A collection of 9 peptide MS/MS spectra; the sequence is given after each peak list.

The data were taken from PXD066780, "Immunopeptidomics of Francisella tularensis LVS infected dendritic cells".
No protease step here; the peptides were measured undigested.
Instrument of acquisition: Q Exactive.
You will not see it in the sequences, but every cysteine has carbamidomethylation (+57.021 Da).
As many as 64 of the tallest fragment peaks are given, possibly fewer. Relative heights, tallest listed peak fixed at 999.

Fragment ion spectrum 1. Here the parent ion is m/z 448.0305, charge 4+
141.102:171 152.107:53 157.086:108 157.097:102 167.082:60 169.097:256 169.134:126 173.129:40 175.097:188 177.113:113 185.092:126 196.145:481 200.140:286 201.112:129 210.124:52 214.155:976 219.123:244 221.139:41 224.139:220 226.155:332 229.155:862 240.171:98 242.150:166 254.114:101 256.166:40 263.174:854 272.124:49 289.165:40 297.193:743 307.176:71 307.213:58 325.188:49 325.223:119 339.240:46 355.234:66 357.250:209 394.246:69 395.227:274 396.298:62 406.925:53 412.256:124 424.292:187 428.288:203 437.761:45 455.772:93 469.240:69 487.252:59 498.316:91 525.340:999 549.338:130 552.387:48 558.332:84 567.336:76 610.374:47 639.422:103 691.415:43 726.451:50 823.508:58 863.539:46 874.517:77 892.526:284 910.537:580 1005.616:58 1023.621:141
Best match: QIPKVVKSPSSLPAKPL
Probability: 90%
Molecular formula: C83H145N21O22 | Precursor mass error: +3.1 ppm | Measured neutral mass: 1788.093 Da
Fragment ions: {"y2+": 229.155, "y3+": 357.250, "y4+": 428.288, "y5+": 525.340, "y5++": 263.174, "b2+": 242.150, "y3-H2O+": 339.240, "b2-H2O+": 224.139, "b5-NH3+": 549.338, "b8-NH3+": 863.539, "b11-H2O++": 567.336, "a2+": 214.155, "int. PA-CO": 141.102, "int. SP-CO": 157.097, "int. SP-H2O": 167.082, "int. PA": 169.097, "int. SP": 185.092, "int. AK": 200.140, "int. PK": 226.155, "int. SPS-H2O": 254.114, "int. SPS": 272.124, "int. PAK": 297.193, "int. PKV": 325.223, "int. PAKP": 394.246, "int. VKSP": 412.256, "int. PKVV": 424.292, "int. PKVVK": 552.387, "int. PKVVKS": 639.422}

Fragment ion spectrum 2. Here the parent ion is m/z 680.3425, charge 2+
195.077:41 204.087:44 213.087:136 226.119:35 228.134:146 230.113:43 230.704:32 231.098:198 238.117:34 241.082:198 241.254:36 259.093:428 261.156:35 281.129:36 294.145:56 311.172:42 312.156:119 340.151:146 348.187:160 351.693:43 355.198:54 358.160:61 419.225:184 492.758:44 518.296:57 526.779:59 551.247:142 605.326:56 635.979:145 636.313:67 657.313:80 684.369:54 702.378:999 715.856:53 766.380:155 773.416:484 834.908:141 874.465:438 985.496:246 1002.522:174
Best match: EEVQTAPSVASNK
Probability: 99%
Molecular formula: C56H94N16O23 | Precursor mass error: +2.0 ppm | Measured neutral mass: 1358.670 Da
Fragment ions: {"y2+": 261.156, "y3+": 348.187, "y4+": 419.225, "y5+": 518.296, "y6+": 605.326, "y7+": 702.378, "y7++": 351.693, "y8+": 773.416, "y9+": 874.465, "y10+": 1002.522, "b2+": 259.093, "b3+": 358.160, "y7-H2O+": 684.369, "y10-NH3+": 985.496, "y10-H2O++": 492.758, "b2-H2O+": 241.082, "b3-H2O+": 340.151, "a2+": 231.098, "int. VQ": 228.134, "int. QT": 230.113, "int. APSV": 355.198}

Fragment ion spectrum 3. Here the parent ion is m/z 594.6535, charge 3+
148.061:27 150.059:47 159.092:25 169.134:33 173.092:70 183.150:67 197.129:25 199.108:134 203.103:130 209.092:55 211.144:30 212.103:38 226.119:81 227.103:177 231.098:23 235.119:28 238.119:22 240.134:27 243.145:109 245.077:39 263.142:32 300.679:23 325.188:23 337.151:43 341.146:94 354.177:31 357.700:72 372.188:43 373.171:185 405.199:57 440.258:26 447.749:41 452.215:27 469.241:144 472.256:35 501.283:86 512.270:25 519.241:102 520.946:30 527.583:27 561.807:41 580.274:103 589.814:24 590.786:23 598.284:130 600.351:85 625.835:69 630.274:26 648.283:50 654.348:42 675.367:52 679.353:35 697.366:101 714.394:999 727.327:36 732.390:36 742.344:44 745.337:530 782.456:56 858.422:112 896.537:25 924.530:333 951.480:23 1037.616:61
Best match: KGPAFVNPLIPENKEE
Probability: 99%
Molecular formula: C81H128N20O25 | Precursor mass error: +1.5 ppm | Measured neutral mass: 1780.939 Da
Fragment ions: {"y1+": 148.061, "y3+": 405.199, "y3++": 203.103, "y4+": 519.241, "y5+": 648.283, "y6+": 745.337, "y6++": 373.171, "y7+": 858.422, "b5+": 501.283, "b6+": 600.351, "b6++": 300.679, "b7+": 714.394, "b7++": 357.700, "b9+": 924.530, "b10+": 1037.616, "y5-H2O+": 630.274, "y6-H2O+": 727.327, "b7-NH3+": 697.366, "a9+": 896.537, "int. PL-CO": 183.150, "int. PE-CO": 199.108, "int. PE-H2O": 209.092, "int. PL": 211.144, "int. NP": 212.103, "int. GPA": 226.119, "int. PE": 227.103, "int. NK": 243.145, "int. NPL": 325.188, "int. PEN": 341.146, "int. ENK-H2O": 354.177, "int. ENK": 372.188, "int. PENK": 469.241, "int. PENKE": 598.284}

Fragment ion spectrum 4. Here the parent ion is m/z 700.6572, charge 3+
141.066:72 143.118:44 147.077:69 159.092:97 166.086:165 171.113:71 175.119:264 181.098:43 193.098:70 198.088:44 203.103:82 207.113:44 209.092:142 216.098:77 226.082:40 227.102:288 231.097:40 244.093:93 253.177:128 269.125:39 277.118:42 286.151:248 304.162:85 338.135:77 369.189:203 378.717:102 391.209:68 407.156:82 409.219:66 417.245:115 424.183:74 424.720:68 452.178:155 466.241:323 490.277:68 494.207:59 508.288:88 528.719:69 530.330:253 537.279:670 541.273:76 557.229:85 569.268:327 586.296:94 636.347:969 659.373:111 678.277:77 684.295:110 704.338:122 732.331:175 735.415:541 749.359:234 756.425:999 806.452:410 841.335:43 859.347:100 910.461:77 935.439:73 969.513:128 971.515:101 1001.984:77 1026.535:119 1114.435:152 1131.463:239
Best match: EPENPEYNTGYAVVAYRQ
Probability: 90%
Molecular formula: C93H134N24O32 | Precursor mass error: -4.7 ppm | Measured neutral mass: 2098.950 Da
Fragment ions: {"y1+": 147.077, "y3+": 466.241, "y4+": 537.279, "y5+": 636.347, "y6+": 735.415, "y7+": 806.452, "y8+": 969.513, "y9+": 1026.535, "b2+": 227.102, "b7+": 859.347, "b10+": 1131.463, "y2-NH3+": 286.151, "b2-H2O+": 209.092, "b3-H2O+": 338.135, "b4-H2O+": 452.178, "b6-H2O+": 678.277, "b7-H2O+": 841.335, "b10-NH3+": 1114.435, "int. AV-CO": 143.118, "int. AV": 171.113, "int. NT-H2O": 198.088, "int. NT": 216.098, "int. EN-H2O": 226.082, "int. EN": 244.093, "int. AYR": 391.209, "int. EYN": 407.156, "int. VAYR": 490.277}

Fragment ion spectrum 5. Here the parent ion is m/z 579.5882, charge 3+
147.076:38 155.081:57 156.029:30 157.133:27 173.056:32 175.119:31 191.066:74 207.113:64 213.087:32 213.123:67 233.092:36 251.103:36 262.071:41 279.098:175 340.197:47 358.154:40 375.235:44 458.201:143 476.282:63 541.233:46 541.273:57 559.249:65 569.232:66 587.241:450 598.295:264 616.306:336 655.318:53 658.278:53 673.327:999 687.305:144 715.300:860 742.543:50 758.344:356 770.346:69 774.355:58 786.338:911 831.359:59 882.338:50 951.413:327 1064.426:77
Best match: RDGEEAGAYDGPRTADG
Probability: 99%
Molecular formula: C69H105N23O30 | Precursor mass error: +1.7 ppm | Measured neutral mass: 1735.743 Da
Fragment ions: {"y2+": 191.066, "y6+": 616.306, "y7+": 673.327, "y9+": 951.413, "b4+": 458.201, "b5+": 587.241, "b6+": 658.278, "b7+": 715.300, "b7++": 358.154, "b8+": 786.338, "b10+": 1064.426, "b16++": 831.359, "y2-H2O+": 173.056, "y6-H2O+": 598.295, "y7-H2O+": 655.318, "y8-H2O+": 770.346, "b5-H2O+": 569.232, "a5+": 559.249, "a7+": 687.305, "a8+": 758.344, "int. GP": 155.081, "int. YD-CO": 251.103, "int. YD": 279.098, "int. PRTAD": 541.273}

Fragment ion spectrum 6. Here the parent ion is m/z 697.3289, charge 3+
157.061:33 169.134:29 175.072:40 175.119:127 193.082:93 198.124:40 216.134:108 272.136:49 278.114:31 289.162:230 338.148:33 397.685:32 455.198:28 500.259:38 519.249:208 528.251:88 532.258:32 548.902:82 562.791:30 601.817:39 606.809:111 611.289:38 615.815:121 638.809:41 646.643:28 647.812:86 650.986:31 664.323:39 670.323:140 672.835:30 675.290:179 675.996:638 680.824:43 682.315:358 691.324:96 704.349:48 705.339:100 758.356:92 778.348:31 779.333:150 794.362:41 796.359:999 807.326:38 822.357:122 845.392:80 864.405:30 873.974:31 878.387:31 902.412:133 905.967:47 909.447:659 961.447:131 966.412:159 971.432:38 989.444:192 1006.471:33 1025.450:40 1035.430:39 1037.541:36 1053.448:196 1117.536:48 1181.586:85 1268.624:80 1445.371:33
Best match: AARDNM[Oxidation]FSGSKINYTENR
Probability: 99%
Molecular formula: C86H136N28O31S | Precursor mass error: +0.1 ppm | Measured neutral mass: 2088.965 Da
Fragment ions: {"y1+": 175.119, "y2+": 289.162, "y4+": 519.249, "y5+": 682.315, "y6+": 796.359, "y7+": 909.447, "y8+": 1037.541, "y9++": 562.791, "y10+": 1181.586, "y11+": 1268.624, "b5+": 528.251, "b6+": 675.290, "b6++": 338.148, "b7+": 822.357, "b8++": 455.198, "b9+": 966.412, "b10+": 1053.448, "b12++": 647.812, "y2-NH3+": 272.136, "y6-H2O+": 778.348, "y6-NH3+": 779.333, "b6-CH4SO+": 611.289, "b7-CH4SO+": 758.356, "b8-CH4SO+": 845.392, "b9-CH4SO+": 902.412, "b10-CH4SO+": 989.444, "b10-H2O+": 1035.430, "b11-CH4SO+": 1117.536, "b12-H2O++": 638.809, "a5+": 500.259, "a7+": 794.362, "a10+": 1025.450, "precursor-CH4SO+++": 675.996, "precursor-H2O+++": 691.324, "int. SK-H2O": 198.124, "int. SK": 216.134, "int. NY": 278.114}

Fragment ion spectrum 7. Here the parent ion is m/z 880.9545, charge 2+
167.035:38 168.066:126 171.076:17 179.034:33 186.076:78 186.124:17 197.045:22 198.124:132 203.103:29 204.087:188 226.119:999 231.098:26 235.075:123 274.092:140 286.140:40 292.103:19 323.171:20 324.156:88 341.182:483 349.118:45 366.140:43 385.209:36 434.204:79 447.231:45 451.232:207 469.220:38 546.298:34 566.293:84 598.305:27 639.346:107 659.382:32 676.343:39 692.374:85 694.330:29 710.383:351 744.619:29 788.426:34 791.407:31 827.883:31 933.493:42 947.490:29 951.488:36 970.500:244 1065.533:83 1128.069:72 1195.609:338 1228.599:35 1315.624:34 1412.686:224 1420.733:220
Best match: TTTVVHAPYPQPQPQP
Probability: 90%
Molecular formula: C80H121N21O24 | Precursor mass error: +2.9 ppm | Measured neutral mass: 1759.894 Da
Fragment ions: {"y3+": 341.182, "y5+": 566.293, "y7+": 791.407, "b2+": 203.103, "b6+": 639.346, "b7+": 710.383, "b9+": 970.500, "b11+": 1195.609, "b11++": 598.305, "b13+": 1420.733, "y2-H2O+": 226.119, "y3-H2O+": 323.171, "y3-NH3+": 324.156, "y4-H2O+": 451.232, "b3-H2O+": 286.140, "b4-H2O+": 385.209, "b7-H2O+": 692.374, "int. HAPY": 469.220, "int. PQPQPQ": 676.343}

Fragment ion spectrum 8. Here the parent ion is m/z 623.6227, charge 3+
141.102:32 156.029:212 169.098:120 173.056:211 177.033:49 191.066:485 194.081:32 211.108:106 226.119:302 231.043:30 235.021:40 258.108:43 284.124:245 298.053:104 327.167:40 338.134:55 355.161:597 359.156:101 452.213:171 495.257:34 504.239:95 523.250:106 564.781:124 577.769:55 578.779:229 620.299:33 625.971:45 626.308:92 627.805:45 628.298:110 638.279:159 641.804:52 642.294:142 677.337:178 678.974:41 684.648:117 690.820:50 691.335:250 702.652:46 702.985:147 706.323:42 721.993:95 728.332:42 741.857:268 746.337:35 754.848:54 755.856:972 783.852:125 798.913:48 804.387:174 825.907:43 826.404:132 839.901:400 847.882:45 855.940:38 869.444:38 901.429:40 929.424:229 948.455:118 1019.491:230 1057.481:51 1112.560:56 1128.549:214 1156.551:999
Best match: VQANRYSEAHPQEPADG
Probability: 90%
Molecular formula: C78H117N25O29 | Precursor mass error: +0.7 ppm | Measured neutral mass: 1867.846 Da
Fragment ions: {"y2+": 191.066, "y4+": 359.156, "b8+": 948.455, "b9+": 1019.491, "b10+": 1156.551, "b10++": 578.779, "b12++": 691.335, "b13++": 755.856, "b14++": 804.387, "b15++": 839.901, "y2-H2O+": 173.056, "b2-NH3+": 211.108, "a10+": 1128.549, "int. PA-CO": 141.102, "int. PA": 169.098, "int. PQ": 226.119, "int. QE": 258.108, "int. PAD": 284.124, "int. PQE": 355.161, "int. PQEP": 452.213, "int. PQEPA": 523.250, "int. PQEPAD": 638.279}

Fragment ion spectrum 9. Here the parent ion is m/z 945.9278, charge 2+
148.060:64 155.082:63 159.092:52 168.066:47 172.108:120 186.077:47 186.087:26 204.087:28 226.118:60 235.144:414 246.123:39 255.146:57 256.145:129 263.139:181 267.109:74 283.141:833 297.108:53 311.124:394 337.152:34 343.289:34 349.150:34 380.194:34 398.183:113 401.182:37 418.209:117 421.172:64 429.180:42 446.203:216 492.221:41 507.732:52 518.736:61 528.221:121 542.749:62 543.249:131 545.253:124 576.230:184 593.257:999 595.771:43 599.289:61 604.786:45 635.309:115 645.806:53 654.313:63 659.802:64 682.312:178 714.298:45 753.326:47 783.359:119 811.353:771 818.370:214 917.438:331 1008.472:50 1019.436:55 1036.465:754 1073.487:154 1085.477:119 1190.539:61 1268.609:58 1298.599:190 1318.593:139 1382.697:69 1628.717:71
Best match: YVPWNFHEPQPGQYE
Probability: 90%
Molecular formula: C90H115N21O25 | Precursor mass error: +2.0 ppm | Measured neutral mass: 1889.841 Da
Fragment ions: {"y1+": 148.060, "y2+": 311.124, "y5+": 593.257, "y7+": 818.370, "y13+": 1628.717, "b2+": 263.139, "b8+": 1073.487, "b10+": 1298.599, "y3-H2O+": 421.172, "y5-NH3+": 576.230, "a2+": 235.144, "int. QPG": 283.141, "int. GQY": 349.150, "int. PQPG": 380.194, "int. PWN": 398.183, "int. PGQY": 446.203, "int. HEPQ": 492.221, "int. NFHE": 528.221, "int. PWNF": 545.253, "int. PWNFH": 682.312, "int. PWNFHE": 811.353, "W immonium": 159.092}